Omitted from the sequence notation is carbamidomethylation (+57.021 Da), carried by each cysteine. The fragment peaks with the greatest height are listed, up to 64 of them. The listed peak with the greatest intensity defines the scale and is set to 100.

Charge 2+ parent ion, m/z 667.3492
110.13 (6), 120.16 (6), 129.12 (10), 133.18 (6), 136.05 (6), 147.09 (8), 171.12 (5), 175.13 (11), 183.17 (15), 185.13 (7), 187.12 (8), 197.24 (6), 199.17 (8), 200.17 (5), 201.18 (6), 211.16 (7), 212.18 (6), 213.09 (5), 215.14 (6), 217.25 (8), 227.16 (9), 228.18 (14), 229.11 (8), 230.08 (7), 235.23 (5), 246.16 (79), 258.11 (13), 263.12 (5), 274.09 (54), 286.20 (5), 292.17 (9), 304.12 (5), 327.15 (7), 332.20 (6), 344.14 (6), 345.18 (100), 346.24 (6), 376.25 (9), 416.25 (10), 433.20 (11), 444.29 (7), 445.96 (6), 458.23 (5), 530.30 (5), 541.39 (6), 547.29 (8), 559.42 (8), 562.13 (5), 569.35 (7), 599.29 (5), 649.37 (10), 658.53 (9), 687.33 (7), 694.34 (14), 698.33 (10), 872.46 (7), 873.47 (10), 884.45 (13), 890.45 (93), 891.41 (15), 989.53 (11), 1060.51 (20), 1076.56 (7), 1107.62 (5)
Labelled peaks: 147.09 [y1], 332.20 [y3], 433.20 [y4], 547.29 [y5], 694.34 [y6], 890.45 [y8], 989.53 [y9], 1060.51 [y10], 274.09 [b2], 345.18 [b3], 444.29 [b4], 541.39 [b5], 129.12 [y1-H2O], 187.12 [y2-NH3], 530.30 [y5-NH3], 872.46 [y8-H2O], 327.15 [b3-H2O], 884.45 [b8-NH3], 246.16 [a2], 416.25 [a4 or y4-NH3], 873.47 [y8-NH3 or a8], 658.53 [parent-H2O++], 120.16 [F immonium], 891.41 [y8 iso1]
Peptide call: CIAVPVFNTQGK (confident, 99%)
Error: -1.6 ppm | Bonds covered: 9 of 11 | Precursor neutral mass: 1332.684 Da | Order taken from the database: C1-I2, Q10-G11

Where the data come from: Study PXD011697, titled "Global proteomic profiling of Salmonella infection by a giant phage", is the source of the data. Sampled organism(s): Salmonella phage SPN3US. Sample conditions: material: cells; medium: M9CA medium with glucose. The digesting enzyme was trypsin. Data were collected on Orbitrap Fusion Lumos. Fragment m/z values are accurate only to about 0.5.